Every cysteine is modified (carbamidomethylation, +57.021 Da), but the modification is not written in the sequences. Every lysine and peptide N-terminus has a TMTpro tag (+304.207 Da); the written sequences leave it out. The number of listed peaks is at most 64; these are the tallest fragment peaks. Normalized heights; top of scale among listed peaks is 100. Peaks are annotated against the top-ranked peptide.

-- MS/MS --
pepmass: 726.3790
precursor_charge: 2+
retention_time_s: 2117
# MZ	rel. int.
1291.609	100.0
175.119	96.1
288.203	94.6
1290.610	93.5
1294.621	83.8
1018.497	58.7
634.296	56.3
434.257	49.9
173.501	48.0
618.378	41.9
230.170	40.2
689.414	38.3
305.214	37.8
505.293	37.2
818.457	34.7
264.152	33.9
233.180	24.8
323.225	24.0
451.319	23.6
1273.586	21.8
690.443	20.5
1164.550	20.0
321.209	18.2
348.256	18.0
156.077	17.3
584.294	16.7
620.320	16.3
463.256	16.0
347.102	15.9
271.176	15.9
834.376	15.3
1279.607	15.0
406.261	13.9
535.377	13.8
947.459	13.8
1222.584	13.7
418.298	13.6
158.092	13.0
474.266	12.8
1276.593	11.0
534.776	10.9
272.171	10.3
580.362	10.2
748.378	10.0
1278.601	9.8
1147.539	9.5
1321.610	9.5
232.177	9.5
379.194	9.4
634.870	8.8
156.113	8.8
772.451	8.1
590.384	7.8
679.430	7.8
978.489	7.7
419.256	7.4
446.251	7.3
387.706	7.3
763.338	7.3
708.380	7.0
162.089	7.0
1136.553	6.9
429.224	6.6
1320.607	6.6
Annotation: 158.092 (y1-NH3), 175.119 (y1), 271.176 (y2-NH3), 288.203 (y2), 305.214 (cleaved tag), 347.102 (internal ECG), 406.261 (a1), 434.257 (b1), 474.266 (y4), 505.293 (b2), 590.384 (a3), 618.378 (b3), 634.296 (y5), 689.414 (b4), 763.338 (y6), 818.457 (b5), 834.376 (y7), 947.459 (y8), 978.489 (b6), 1018.497 (y9), 1136.553 (a8), 1164.550 (b8)
Rank 1: EALAECGELR (0.99)
Modified residues: only the fixed ones | Mass error: +1.6 ppm | Species: Rattus norvegicus | Neutral mass: 1450.743 Da | Residues the ladder does not order: G7-E8

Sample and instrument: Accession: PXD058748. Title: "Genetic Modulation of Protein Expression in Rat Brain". Sample source (organism): Rattus norvegicus. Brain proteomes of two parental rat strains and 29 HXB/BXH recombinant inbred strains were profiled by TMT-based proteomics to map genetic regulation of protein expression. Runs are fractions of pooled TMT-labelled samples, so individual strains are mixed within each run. Recorded for this sample: material: whole brain. Digestion was done with trypsin. Data were collected with HCD fragmentation on Orbitrap Fusion.